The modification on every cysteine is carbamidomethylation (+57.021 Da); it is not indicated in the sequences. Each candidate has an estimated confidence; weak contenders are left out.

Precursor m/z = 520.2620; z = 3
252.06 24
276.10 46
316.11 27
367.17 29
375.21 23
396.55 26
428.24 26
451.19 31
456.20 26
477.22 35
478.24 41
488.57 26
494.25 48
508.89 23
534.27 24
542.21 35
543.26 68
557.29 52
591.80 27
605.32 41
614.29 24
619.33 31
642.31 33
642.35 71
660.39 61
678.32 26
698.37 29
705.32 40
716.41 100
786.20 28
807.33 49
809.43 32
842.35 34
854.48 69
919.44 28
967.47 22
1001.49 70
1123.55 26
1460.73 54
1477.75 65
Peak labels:
276.10  b2
557.29  y10 2+
605.32  y11-NH3 2+
642.35  y12 2+
660.39  y6
705.32  b6
842.35  b7
854.48  y8
Ranking:
- M[+15.9949]QGLMQHGALTLDK | 90%
Molecular formula: C65H111N19O21S2
Theoretical neutral mass: 1557.7643 Da
Precursor mass error: -0.1 ppm
Explained intensity: 26%
Backbone bonds with an ion: 5 of 13
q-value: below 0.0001
Protein: 3-methylmercaptopropionyl-CoA ligase (CCNA_00970, A0A0H3C895)
Location: 1-14
Residues whose order the peaks leave open: M1-Q2, G3-L4, M5-Q6, A9-K14

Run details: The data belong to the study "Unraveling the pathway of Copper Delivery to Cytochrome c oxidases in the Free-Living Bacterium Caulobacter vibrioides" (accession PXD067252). Species: Caulobacter vibrioides NA1000. Experimental condition: strain: NA1000; material: whole cells. Digestion: trypsin. Instrument: timsTOF Pro.